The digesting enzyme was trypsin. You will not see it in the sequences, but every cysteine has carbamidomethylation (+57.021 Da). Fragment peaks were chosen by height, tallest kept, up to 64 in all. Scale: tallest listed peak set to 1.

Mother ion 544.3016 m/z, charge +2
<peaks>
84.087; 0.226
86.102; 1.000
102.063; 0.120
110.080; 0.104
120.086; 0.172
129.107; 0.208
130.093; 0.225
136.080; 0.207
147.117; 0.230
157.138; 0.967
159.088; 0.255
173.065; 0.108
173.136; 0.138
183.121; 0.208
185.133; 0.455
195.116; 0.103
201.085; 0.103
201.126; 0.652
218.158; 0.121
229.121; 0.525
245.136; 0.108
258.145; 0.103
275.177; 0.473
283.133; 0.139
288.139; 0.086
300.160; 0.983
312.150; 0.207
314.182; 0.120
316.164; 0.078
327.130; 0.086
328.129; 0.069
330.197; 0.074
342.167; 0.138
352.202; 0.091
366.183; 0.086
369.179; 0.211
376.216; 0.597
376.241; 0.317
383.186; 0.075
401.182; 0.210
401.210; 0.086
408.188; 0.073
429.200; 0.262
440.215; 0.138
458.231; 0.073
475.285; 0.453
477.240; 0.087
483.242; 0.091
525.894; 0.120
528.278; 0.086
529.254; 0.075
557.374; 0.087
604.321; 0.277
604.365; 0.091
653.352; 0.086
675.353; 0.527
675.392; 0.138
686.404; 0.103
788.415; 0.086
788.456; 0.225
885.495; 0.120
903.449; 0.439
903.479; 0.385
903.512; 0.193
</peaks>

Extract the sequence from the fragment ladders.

The 2+ precursor at m/z 544.3016 corresponds to a neutral mass of 1086.589 Da.

y series read C-terminus first; origin at water plus a proton (19.018):
y1 147.117: +128.099 = K
y2 218.158: +71.041 = A
y3 275.177: +57.019 = G
y4 376.216: +101.039 = T
y5 475.285: +99.069 = V
y6 604.321: +129.036 = E
y7 675.353: +71.032 = A
y8 788.456: +113.103 = L/I
y9 903.479: +115.023 = D
Between the last y ion and the whole peptide (MH+): 184.12 = perhaps A + L/I (order unknown)

Reading from the N-terminal end, the b series starts at a proton (1.007):
b2 185.133: +184.126 = perhaps A + L/I (order unknown)
b3 300.160: +115.027 = D

Combined: (184.126 Da)DLAEVTGAK. These steps give only the mass of each gap. L is written for L/I.

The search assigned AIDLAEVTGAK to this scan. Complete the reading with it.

AI weighs 184.121, for the gap of 184.126.
The peptide's calculated mass is 1086.592 Da.

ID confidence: secure
Fragment annotation:
ion	m/z
b3	300.160
a2	157.138
y2-NH3	201.126
y4	376.216
y7	675.353
internal ID	229.121
y3	275.177
b2	185.133
y5	475.285
y9	903.479
y6	604.321
internal DLAE	429.200
y1	147.117
y8	788.456
y2	218.158
y9-H2O	885.495
internal AE	201.085
y3-NH3	258.145
internal AEVT	401.210